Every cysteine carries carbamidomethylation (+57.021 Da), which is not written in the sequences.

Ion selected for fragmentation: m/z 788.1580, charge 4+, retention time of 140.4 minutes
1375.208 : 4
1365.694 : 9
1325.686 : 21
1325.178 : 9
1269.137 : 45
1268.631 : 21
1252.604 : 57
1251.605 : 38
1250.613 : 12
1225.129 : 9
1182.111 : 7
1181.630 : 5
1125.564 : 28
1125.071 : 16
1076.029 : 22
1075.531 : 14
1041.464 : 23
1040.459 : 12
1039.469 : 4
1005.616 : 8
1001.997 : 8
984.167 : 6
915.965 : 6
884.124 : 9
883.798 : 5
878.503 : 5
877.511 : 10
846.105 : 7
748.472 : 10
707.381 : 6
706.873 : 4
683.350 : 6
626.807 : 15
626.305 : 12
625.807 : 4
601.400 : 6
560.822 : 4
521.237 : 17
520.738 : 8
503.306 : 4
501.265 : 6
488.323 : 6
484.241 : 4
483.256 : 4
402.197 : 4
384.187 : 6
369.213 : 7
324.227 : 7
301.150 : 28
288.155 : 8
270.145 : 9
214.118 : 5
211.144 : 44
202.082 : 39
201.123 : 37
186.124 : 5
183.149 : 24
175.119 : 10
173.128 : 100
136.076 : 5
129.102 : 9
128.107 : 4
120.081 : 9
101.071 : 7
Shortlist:
1) TVSNVISSIVFGDRFDYEDKEFLSLLR (prob. 99%)
Mods: none
Formula: C143H221N35O45
Intensity explained: 61%
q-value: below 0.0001
Measured neutral mass: 3148.603 Da
Stretches of unproven order: T1-V2, S8-I9, G12-D13, R14-D16, Y17-E18, S24-L26
Annotated peaks: {"173.128": "a2", "1269.137": "y21²⁺ iso1", "202.082": "internal SN", "201.123": "b2", "301.150": "internal VSN", "1125.564": "y18²⁺ iso1", "1076.029": "y17²⁺ iso1", "1268.631": "y21²⁺", "1325.686": "y22²⁺ iso1", "1125.071": "y18²⁺", "1075.531": "y17²⁺", "748.472": "y6", "877.511": "y7", "175.119": "y1", "270.145": "b3-H2O", "1325.178": "y22²⁺", "1225.129": "y20²⁺", "120.081": "imm(F)", "1365.694": "y23-H2O²⁺", "288.155": "b3", "1001.997": "y16²⁺", "1005.616": "y8", "846.105": "y21³⁺", "501.265": "b5", "384.187": "b4-H2O", "488.323": "y4", "915.965": "y14²⁺", "707.381": "y11²⁺ iso1", "601.400": "y5", "883.798": "y22³⁺", "136.076": "imm(Y)", "186.124": "internal NV-CO", "214.118": "internal NV", "560.822": "y9²⁺", "503.306": "y8²⁺", "706.873": "y11²⁺", "483.256": "b5-H2O", "402.197": "b4", "484.241": "b5-NH3"}

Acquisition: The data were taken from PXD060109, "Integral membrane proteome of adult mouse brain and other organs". Species: Mus musculus. Conditions of this sample: genotype: wild type; material: lung; extract: integral membrane fraction (carbonate-extracted); time: adult. The sample was digested using trypsin.